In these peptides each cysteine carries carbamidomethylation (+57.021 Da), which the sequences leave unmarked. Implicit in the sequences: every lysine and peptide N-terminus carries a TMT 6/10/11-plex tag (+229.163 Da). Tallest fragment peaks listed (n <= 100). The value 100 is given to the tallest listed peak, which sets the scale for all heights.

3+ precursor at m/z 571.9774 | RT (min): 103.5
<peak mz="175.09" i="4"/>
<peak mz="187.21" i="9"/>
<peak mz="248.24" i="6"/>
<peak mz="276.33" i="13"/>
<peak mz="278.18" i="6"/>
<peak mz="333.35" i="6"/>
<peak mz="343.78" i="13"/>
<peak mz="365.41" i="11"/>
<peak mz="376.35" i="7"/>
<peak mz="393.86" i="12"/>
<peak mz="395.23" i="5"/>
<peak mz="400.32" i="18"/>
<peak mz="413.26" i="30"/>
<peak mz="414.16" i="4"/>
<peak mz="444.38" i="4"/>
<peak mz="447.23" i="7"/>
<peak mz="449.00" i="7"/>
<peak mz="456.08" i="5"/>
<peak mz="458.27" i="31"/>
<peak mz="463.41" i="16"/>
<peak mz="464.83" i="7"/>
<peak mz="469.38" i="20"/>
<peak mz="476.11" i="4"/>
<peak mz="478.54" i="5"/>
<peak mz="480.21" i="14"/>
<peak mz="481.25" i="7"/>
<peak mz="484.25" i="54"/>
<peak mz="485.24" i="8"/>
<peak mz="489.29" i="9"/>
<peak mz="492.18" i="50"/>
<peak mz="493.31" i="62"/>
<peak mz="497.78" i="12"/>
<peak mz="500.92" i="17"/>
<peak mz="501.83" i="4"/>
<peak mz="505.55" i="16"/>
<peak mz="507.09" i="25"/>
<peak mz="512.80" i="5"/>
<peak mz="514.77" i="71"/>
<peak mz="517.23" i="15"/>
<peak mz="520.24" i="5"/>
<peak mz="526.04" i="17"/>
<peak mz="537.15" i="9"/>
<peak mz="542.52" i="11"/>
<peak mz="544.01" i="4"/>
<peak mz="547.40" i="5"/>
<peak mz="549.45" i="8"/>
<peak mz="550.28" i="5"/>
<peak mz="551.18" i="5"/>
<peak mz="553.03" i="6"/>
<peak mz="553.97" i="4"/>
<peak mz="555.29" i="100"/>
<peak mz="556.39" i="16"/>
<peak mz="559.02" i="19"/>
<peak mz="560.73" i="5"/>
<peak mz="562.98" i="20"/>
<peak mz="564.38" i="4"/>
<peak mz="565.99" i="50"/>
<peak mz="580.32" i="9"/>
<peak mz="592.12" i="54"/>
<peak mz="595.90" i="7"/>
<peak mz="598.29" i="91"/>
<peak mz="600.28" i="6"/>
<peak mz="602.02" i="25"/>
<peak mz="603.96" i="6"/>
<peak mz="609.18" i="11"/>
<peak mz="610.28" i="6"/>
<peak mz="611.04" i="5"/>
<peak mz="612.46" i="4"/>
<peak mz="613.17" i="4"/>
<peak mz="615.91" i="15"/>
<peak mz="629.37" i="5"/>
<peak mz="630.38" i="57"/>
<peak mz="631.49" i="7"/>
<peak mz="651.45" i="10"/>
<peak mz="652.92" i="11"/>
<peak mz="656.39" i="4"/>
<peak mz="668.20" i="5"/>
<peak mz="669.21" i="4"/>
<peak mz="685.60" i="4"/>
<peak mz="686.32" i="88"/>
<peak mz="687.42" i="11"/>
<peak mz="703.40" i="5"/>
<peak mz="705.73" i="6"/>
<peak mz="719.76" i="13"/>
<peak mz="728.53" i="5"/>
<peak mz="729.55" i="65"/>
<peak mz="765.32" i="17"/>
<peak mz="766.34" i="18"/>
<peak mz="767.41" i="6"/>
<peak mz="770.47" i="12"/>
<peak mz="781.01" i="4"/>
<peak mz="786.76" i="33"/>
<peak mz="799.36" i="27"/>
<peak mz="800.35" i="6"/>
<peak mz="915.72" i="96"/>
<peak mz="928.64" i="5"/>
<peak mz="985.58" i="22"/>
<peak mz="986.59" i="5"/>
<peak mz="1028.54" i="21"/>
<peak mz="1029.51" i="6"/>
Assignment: ASELVGELMAAHTR [very high, 99%]
Elemental formula: C70[13C]4H125N20[15N]O23S
Calculated monoisotopic mass: 1712.9082 Da
Explained intensity: 57%
Backbone bonds with an ion: 11 of 13
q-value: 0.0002
Measured neutral mass: 1712.910 Da
Order not fixed by the main ion series: A1-E3
Matched peaks: y1 175.09; y2 276.33; y6^2+ 343.78; y3-H2O 395.23; y7^2+ 400.32; y3 413.26; y3 isotope 414.16; b7^2+ 458.27; y8^2+ 464.83; y4 484.25; y4 isotope 485.24; a3 489.29; y9^2+ 493.31; b8^2+ 514.77; b3 517.23; y5 555.29; y5 isotope 556.39; prec-H2O^3+ 565.99; b9^2+ 580.32; b4-H2O 612.46; b10^2+ 615.91; b4 630.38; b4 isotope 631.49; b11^2+ 651.45; y6 686.32; y6 isotope 687.42; b12^2+ 719.76; b5 729.55; b13^2+ 770.47; y7 799.36; y7 isotope 800.35; b7 915.72; y9 985.58; y9 isotope 986.59; b8 1028.54; b8 isotope 1029.51

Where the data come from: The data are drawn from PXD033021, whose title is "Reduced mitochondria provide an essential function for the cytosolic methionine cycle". The material is from Paratrimastix pyriformis. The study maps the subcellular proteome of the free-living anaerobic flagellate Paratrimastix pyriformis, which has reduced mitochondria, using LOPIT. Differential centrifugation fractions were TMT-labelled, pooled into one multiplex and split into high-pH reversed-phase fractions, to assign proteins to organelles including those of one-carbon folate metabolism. Differential centrifugation fractions (9 pellets plus cytosol); SP3 trypsin digestion; TMT10plex labelling; pooled and high-pH reversed-phase fractionated into 8 fractions; nanoLC on 50 cm EASY-Spray column, Orbitrap Fusion SPS-MS3. The peptides result from digestion with trypsin. Instrument = Orbitrap Fusion; fragmentation = CID. Low-resolution MS/MS; allow 0.5 m/z on fragment masses.